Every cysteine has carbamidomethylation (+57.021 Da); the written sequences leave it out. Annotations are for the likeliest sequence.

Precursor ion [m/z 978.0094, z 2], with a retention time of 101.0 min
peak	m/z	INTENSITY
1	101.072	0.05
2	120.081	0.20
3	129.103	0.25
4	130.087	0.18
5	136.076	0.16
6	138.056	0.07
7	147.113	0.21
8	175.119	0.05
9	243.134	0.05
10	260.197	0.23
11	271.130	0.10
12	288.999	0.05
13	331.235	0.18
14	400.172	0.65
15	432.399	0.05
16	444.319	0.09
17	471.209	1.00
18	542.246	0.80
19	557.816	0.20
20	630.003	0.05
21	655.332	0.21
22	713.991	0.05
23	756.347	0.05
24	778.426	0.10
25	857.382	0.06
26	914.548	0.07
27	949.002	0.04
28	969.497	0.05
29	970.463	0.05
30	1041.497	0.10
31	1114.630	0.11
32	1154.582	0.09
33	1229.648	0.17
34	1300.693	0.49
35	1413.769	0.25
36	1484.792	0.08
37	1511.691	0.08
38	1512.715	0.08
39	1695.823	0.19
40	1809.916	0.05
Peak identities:
101.07	imm Q
129.10	y1-H2O
130.09	y1-NH3
147.11	y1
243.13	int EL
260.20	y2
331.24	y3
444.32	y4
542.25	b5
557.82	y10++
655.33	b6
756.35	b14++
914.55	y8
969.50	precursor-NH3++
1041.50	b10
1114.63	y10
1229.65	y11
1300.69	y12
1413.77	y13
1484.79	y14
1511.69	b14
1695.82	b16
Top candidate: N[Deamidated]LQNAIADAEQRGELALK
Confidence: 60%
Not ruled out: NLQN[Deamidated]AIADAEQRGELALK, 20%; NLQ[Deamidated]NAIADAEQRGELALK, 15%
Too few site-determining ions to place the modification firmly.
Source protein: Keratin, type II cytoskeletal 5 (KRT5, P13647)
Organism: Homo sapiens

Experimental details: Material from Homo sapiens was analysed. Precursors were fragmented using HCD.